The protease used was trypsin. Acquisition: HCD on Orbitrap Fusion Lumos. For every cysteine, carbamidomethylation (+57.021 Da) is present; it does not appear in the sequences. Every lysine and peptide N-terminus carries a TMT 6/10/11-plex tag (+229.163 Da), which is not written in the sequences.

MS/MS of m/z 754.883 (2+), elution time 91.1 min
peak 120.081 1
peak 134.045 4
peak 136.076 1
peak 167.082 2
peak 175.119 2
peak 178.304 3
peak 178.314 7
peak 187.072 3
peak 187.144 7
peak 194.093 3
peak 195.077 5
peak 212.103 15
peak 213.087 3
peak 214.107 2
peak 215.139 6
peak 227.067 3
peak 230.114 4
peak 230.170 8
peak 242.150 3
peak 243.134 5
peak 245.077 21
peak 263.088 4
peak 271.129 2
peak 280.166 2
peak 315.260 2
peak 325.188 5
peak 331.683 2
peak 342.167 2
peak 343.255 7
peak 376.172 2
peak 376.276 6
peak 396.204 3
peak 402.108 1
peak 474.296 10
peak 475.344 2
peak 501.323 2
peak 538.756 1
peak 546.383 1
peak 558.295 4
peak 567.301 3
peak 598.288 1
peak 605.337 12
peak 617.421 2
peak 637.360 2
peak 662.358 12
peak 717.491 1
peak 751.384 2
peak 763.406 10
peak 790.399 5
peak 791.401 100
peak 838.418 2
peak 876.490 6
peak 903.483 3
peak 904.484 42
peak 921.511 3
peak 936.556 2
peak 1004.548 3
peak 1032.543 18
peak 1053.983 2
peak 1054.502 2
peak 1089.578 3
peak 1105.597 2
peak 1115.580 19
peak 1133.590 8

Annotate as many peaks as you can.
m/z 134.045: y(1)
m/z 263.088: y(2)
m/z 376.172: y(3)
m/z 343.255: b(1)
m/z 474.296: b(2)
m/z 605.337: b(3)
m/z 662.358: b(4)
m/z 791.401: b(5)
m/z 904.484: b(6)
m/z 1032.543: b(7)
m/z 1133.590: b(8)
m/z 245.077: y(2)-H2O
m/z 1115.580: b(8)-H2O
m/z 315.260: a(1)
m/z 763.406: a(5)
m/z 876.490: a(6)
m/z 1004.548: a(7)
m/z 1105.597: a(8)
m/z 187.072: internal-GE
m/z 187.144: internal-TI-CO
m/z 212.103: internal-QT-H2O
m/z 215.139: internal-TI
m/z 230.114: internal-QT
m/z 242.150: internal-IQ
m/z 243.134: internal-EI
m/z 230.170: tag ion

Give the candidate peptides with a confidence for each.
- IMMGEIQTIED (0.99)

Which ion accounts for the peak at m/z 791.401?
m/z 791.401 is assigned as b(5), that is, the first 5 residues (IMMGE), charge 1+.

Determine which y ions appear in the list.
y1, y2 and y3.